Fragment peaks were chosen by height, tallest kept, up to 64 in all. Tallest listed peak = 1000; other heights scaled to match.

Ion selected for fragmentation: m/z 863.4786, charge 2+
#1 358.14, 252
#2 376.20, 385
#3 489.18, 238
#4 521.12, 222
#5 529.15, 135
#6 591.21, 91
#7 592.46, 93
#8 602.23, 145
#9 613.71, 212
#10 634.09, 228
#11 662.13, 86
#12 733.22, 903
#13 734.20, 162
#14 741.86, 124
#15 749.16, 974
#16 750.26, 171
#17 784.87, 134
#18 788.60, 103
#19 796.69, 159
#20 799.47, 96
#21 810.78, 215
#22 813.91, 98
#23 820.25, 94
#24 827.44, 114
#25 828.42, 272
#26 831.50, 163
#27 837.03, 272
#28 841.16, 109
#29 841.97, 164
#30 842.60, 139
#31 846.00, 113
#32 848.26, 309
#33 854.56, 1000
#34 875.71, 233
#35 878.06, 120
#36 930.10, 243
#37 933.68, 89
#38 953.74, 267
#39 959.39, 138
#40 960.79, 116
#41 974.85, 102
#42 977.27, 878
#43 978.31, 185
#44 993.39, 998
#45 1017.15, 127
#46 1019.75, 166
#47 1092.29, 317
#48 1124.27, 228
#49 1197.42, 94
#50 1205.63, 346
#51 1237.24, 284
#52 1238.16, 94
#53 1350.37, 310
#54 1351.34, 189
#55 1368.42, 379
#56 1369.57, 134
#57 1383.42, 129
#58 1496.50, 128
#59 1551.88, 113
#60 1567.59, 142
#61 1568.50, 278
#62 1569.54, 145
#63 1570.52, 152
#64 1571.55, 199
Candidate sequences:
  (+229.16)-QYLDEDMLLK(+229.16) | 99%
PTMs: a TMT 6/10/11-plex tag on the N-terminus and a TMT 6/10/11-plex tag on K10 | Theoretical neutral mass: 1724.9425 Da | Precursor error: +0.1 ppm | Explained intensity: 63% | Bond coverage: 9 of 9 | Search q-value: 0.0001 | Organism: Mus musculus | Neutral mass: 1724.943 Da
Annotation: {"376.20": "y1", "489.18": "y2", "602.23": "y3", "733.22": "y4", "848.26": "y5", "977.27": "y6", "1092.29": "y7", "1205.63": "y8", "1368.42": "y9", "358.14": "b1", "521.12": "b2", "634.09": "b3", "749.16": "b4", "878.06": "b5", "993.39": "b6", "1124.27": "b7", "1237.24": "b8", "1350.37": "b9", "959.39": "y6-H2O", "854.56": "prec-H2O(2+)", "734.20": "y4 iso1", "750.26": "b4 iso1", "978.31": "y6 iso1", "1238.16": "b8 iso1", "1351.34": "b9 iso1", "1369.57": "y9 iso1"}

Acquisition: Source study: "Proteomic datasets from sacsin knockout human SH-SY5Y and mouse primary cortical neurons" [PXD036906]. organism=Mus musculus. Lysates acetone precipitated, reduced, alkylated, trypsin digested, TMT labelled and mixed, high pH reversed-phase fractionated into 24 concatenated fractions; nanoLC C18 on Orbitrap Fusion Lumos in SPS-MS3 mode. Proteins were subjected to digestion with trypsin. Fragmentation method: CID. The fragment scans are low resolution (about ±0.5 m/z).